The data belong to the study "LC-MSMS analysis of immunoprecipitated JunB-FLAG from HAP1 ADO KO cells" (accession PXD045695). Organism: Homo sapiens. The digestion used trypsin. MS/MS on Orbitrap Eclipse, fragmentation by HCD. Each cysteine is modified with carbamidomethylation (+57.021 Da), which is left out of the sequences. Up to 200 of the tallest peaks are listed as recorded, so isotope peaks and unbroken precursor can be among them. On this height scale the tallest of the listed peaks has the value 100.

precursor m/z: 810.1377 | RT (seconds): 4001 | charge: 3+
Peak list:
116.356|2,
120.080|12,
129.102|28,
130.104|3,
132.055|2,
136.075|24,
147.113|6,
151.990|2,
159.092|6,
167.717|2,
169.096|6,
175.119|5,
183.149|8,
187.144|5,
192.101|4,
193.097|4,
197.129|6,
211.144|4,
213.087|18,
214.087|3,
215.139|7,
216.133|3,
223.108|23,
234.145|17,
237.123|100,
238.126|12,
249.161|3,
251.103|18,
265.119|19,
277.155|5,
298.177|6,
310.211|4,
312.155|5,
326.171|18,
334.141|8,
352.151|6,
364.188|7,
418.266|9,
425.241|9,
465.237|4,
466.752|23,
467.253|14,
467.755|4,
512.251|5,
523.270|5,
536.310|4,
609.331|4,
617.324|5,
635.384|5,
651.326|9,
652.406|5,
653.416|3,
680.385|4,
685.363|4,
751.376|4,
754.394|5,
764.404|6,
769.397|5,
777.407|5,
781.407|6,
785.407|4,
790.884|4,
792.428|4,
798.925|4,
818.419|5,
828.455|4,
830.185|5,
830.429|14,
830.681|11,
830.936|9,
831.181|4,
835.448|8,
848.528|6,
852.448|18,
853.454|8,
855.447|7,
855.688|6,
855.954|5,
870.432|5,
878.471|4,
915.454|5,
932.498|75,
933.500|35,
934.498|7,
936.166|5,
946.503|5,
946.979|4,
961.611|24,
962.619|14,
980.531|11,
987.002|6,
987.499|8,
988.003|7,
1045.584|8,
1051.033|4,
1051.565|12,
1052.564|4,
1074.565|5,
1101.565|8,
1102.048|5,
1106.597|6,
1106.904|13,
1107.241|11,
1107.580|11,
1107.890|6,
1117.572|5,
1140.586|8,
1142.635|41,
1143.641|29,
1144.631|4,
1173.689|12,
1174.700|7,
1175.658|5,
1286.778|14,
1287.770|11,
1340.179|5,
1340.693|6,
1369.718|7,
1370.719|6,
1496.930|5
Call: KVPDVLPVLPDLPLPAIQANYR
Est. probability: 99%
Theoretical neutral mass: 2427.3890 Da; Mass error: +0.9 ppm; Intensity explained: 38%; Bonds covered: 12 of 21; Neutral mass: 2427.391 Da
Ions assigned: 136.075 -> imm Y, 175.119 -> y1+, 211.144 -> b2-NH3+, 310.211 -> int VLP, 312.155 -> int VPD, 326.171 -> y5++, 425.241 -> int PDVL, 466.752 -> y8++, 467.253 -> y8++ iso1, 467.755 -> y8++ iso2, 523.270 -> y4+, 536.310 -> int PDLPL, 635.384 -> b6-NH3+, 651.326 -> y5+, 652.406 -> b6+, 653.416 -> b6+ iso1, 764.404 -> y6+, 818.419 -> y7-NH3+, 835.448 -> y7+, 848.528 -> b8+, 932.498 -> y8+, 933.500 -> y8+ iso1, 934.498 -> y8+ iso2, 961.611 -> b9+, 962.619 -> b9+ iso1, 1045.584 -> y9+, 1142.635 -> y10+, 1143.641 -> y10+ iso1, 1173.689 -> b11+, 1174.700 -> b11+ iso1, 1286.778 -> b12+, 1496.930 -> b14+